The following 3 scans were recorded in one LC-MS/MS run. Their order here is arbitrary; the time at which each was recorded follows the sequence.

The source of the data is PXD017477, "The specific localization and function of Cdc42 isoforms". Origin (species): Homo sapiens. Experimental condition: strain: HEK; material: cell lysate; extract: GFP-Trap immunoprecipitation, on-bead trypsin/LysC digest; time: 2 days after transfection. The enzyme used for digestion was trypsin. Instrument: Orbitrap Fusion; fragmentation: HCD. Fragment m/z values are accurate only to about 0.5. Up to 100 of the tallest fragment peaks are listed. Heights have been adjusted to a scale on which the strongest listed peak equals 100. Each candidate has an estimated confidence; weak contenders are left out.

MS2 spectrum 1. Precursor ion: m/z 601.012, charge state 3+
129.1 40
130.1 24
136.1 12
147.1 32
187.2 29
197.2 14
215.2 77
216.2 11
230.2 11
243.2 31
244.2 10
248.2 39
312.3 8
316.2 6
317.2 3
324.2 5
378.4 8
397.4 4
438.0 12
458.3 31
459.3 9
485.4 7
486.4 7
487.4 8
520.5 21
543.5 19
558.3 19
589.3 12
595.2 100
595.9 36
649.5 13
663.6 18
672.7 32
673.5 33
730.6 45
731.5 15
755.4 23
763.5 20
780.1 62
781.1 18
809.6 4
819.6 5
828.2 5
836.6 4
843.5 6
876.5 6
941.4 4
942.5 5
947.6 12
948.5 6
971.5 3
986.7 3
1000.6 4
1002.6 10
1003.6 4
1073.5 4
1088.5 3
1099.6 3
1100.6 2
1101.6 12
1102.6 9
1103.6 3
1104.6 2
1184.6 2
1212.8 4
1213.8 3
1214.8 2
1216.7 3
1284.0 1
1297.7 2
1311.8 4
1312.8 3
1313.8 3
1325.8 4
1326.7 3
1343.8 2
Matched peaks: y1 +K 147.1, y2 +T 248.2, y4 +PI 458.3, y7^2 +RFI 438.0, y10 +NID 1216.7, y12^2 +DK 730.6, y12^3 487.4, y13^2 +V 780.1, y13^3 520.5, y14^2 +L 836.6, y14^3 558.3, b2 +EL 243.2, b11 1343.8, b11^2 672.7, y1-18 129.1, b3-18 324.2, b11-18 1325.8, b11-18^2 663.6, a2 215.2, prec-18^3 595.2, y4+i 459.3, b11-18+i 1326.7
Putative IDs:
- ELVDKNIDRFIPITK: 99%
RT (min): 57.2

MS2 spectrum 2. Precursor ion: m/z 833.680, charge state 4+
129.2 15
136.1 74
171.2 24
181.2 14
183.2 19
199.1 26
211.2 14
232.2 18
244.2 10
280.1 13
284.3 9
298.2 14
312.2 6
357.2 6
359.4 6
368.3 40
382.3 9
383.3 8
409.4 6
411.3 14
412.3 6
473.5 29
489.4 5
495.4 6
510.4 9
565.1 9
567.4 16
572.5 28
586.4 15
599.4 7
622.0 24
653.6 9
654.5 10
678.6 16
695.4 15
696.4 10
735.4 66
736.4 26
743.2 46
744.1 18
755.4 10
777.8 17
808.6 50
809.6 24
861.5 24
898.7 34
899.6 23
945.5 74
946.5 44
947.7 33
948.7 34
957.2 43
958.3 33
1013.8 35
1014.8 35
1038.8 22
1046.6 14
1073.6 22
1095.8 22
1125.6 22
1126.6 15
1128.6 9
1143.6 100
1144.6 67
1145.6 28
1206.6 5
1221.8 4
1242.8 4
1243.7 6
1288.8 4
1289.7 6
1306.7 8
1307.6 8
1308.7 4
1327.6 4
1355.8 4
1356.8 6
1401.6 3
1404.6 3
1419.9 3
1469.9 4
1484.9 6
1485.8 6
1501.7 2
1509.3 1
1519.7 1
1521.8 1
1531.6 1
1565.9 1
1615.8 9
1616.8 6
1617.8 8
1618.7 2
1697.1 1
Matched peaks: y2 +GR 232.2, y4 +YD 510.4, y6 +PQ 735.4, y6^2 368.3, y8 +PL 945.5, y8^2 473.5, y9 +T 1046.6, y10 +P 1143.6, y10^2 572.5, y11 +Y 1306.7, y12 +L 1419.9, b7 861.5, b10 +PGL 1128.6, b10^2 565.1, b11^2 +N 622.0, b12 +I 1355.8, b12^2 678.6, b13 +E 1484.9, b13^2 743.2, b14 +M 1615.8, b14^2 808.6, b17^2 +PTV 957.2, b18^2 +L 1013.8, y10-18 1125.6, y11-17 1289.7, b16-18^2 898.7, imm(Y) 136.1, y6+i 736.4, y8+i 946.5, y10+i 1144.6, y11+i 1307.6, b13+i 1485.8, b14+i 1616.8
Putative IDs:
- KFMFHGLPGLNIEMPTVLYPTPLPQYDGR: 99%
RT (min): 103.3

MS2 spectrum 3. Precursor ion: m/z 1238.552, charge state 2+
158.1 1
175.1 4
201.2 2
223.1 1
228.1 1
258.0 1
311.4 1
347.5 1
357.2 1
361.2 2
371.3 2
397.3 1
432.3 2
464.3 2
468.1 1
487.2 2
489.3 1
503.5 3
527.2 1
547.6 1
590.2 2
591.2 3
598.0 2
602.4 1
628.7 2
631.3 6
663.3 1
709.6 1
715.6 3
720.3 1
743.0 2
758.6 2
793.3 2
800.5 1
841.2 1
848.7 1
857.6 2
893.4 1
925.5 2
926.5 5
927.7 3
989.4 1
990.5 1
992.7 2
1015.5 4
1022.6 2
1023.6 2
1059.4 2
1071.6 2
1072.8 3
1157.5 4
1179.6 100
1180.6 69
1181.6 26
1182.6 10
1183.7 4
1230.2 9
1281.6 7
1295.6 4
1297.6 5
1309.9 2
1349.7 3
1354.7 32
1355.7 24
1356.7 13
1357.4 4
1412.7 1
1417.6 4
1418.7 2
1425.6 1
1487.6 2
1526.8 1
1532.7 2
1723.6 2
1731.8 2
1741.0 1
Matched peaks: y1 +R 175.1, y2 +W 361.2, y3 +A 432.3, y4 +A 503.5, y5 +Q 631.3, y9 1015.5, y14 1417.6, y15 +D 1532.7, y17 +AQ 1731.8, b11 1059.4, b10-18 926.5, b10-18+i 927.7, y14+i 1418.7
Putative IDs:
- LGAESSAEAQDNGGSSGPTEQAAWR: 99%
RT (min): 35.6